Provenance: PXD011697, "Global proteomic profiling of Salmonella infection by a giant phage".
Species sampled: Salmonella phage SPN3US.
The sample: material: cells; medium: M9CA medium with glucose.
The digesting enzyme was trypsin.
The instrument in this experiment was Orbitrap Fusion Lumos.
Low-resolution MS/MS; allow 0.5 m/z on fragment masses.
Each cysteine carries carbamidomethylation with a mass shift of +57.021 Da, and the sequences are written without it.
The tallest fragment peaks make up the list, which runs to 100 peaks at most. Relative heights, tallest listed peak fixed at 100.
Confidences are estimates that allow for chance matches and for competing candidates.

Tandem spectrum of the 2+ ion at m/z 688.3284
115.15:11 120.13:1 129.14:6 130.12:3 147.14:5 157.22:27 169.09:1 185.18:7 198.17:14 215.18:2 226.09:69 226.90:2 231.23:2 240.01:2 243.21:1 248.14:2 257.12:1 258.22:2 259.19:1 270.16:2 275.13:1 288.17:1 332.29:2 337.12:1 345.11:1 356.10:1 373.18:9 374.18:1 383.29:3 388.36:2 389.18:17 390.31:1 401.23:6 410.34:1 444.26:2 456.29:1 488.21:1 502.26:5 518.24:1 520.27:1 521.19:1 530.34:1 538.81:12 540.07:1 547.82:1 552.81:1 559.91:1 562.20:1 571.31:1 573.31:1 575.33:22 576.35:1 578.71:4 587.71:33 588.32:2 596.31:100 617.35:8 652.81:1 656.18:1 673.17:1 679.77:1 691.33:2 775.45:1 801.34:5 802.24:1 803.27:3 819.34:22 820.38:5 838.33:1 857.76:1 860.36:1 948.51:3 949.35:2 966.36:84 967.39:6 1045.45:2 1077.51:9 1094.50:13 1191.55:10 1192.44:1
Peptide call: ALPQFEDGEGGQK [near certain, 99%]
PTMs: none
Elemental formula: C59H90N16O22
Theoretical neutral mass: 1374.6416 Da
Error: +0.5 ppm
Intensity explained: 60%
Protein match: Uncharacterized protein (SPN3US_0053, G5DEE6)
Order not shown by the fragments: A1-L2, E6-D7, G8-E9, G10-Q12
Peak identities: 129.14: y1-H2O, 147.14: y1, 157.22: a2, 185.18: b2, 389.18: y4, 390.31: y4 M+1, 538.81: y10-H2O²⁺, 575.33: y6, 576.35: y6 M+1, 596.31: y11²⁺, 819.34: y8, 820.38: y8 M+1, 948.51: y9-H2O, 949.35: y9-H2O M+1, 966.36: y9, 967.39: y9 M+1, 1077.51: y10-NH3, 1094.50: y10, 1191.55: y11, 1192.44: y11 M+1